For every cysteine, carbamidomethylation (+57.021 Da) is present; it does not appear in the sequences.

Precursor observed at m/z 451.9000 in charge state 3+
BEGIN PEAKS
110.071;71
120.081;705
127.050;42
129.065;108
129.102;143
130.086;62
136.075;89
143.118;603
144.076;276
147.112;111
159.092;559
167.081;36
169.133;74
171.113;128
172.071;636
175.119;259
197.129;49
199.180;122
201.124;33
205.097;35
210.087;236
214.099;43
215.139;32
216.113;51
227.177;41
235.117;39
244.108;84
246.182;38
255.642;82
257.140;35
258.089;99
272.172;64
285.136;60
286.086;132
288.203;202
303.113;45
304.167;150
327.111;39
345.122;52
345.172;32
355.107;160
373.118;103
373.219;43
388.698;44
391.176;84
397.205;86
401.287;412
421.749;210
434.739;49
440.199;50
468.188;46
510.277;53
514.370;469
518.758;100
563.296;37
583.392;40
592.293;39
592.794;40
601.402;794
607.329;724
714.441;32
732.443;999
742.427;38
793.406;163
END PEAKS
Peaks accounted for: 175.119 y1 +R, 272.172 y2 +P, 373.219 y3 +T, 510.277 y4 +H, 255.642 y4^2, 607.329 y5 +P, 304.167 y5^2, 793.406 y6 +W, 397.205 y6^2, 518.758 y8^2 +GW, 592.293 y9^2 +F, 171.113 b2 +GL, 388.698 y6-NH3^2, 143.118 a2, 391.176 int FGW, 110.071 imm. H, 120.081 imm. F, 159.092 imm. W, 592.794 y9^2 M+1
Peptide: GLFGWWPHTPR - 0.99
Modifications: none; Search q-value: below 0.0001; Neutral mass: 1352.678 Da; Order not shown by the fragments: G1-L2, G4-W5

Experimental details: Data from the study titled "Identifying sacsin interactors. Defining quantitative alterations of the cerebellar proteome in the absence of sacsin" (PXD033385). Organisms in this study: Homo sapiens and Mus musculus. Experimental condition: strain: C57BL/6; material: cerebellum; genotype: wild type; extract: whole tissue lysate (8 M urea); method: Orbitrap Exploris 480. Digestion was done with trypsin. How were the ions fragmented? By HCD.